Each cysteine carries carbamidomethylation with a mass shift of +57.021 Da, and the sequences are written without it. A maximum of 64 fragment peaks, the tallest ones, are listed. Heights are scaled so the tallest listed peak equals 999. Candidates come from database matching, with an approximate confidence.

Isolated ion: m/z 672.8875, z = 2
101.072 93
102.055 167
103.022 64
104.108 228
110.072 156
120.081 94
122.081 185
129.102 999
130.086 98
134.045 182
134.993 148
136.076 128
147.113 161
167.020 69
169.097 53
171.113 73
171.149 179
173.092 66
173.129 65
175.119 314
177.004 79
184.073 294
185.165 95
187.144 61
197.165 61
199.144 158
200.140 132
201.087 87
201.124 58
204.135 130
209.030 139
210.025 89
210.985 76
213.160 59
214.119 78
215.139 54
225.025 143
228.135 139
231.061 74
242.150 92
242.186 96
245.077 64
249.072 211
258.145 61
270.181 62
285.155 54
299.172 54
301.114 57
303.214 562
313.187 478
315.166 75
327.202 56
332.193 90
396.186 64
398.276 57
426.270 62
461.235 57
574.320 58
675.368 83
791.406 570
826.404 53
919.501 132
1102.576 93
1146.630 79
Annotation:
- E immonium, 102.055
- F immonium, 120.081
- a(2), 171.149
- y(1), 175.119
- b(2), 199.144
- y(2), 303.214
- b(3), 313.187
- internal-VNL, 327.202
- a(4), 398.276
- b(4), 426.270
- y(6), 791.406
- y(7), 919.501
- y(9), 1146.630
Best candidate: VVNLKPEFDKR - high
Modifications: none; Elemental formula: C61H101N17O17; Theoretical neutral mass: 1343.7561 Da; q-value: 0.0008; Neutral mass: 1343.760 Da

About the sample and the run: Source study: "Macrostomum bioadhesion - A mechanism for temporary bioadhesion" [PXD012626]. The sample material stems from Macrostomum lignano. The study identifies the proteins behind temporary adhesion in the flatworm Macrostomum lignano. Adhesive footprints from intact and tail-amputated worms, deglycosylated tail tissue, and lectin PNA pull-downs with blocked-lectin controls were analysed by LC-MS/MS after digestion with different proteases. Conditions of this sample: strain: DV1. Proteins were cut into peptides with trypsin. Mass spectrometer: Q Exactive. Fragmentation method: HCD.